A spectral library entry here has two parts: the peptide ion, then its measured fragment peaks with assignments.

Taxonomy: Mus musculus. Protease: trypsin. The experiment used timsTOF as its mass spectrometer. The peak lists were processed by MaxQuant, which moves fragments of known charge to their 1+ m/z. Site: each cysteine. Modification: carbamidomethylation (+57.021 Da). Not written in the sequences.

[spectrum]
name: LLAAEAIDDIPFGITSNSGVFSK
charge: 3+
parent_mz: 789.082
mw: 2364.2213
1340.686,100 <y13>
1313.676,59
1279.661,31
1243.634,29 <y12>
1216.624,17
1177.617,14
1128.590,15
1097.589,20
1096.567,48 <y11>
1087.585,42
1025.548,18 <b10>
1009.541,40
958.549,40
926.462,93 <y9>
922.498,26
912.469,65 <b9>
878.444,14
876.485,33
859.473,79
858.471,22
825.414,59 <y8>
787.445,16
738.377,28 <y7>
729.421,34
686.299,18
675.348,44
674.340,23
642.323,15
624.339,21 <y6>
610.327,17
603.309,25
569.330,40 <b6>
537.305,14 <y5>
498.298,16 <b5>
456.251,21
440.288,23
401.239,16
387.240,23
385.211,19 <internal-LAAE>
381.214,40 <y3>
356.148,75
344.146,17 <internal-IDD>
343.164,16 <internal-AAEA>
327.203,24
302.150,59 <internal-PFG>
298.212,44 <b3>
272.123,17 <internal-AAE>
263.139,26
245.130,28
235.108,30
234.145,25 <y2>
228.134,22
227.176,65 <b2>
227.103,51
217.134,44
215.139,27
213.160,16
201.124,22
199.181,57 <a2>
199.108,25
187.144,23
185.129,18
171.113,21
169.097,18
Confidence: 99%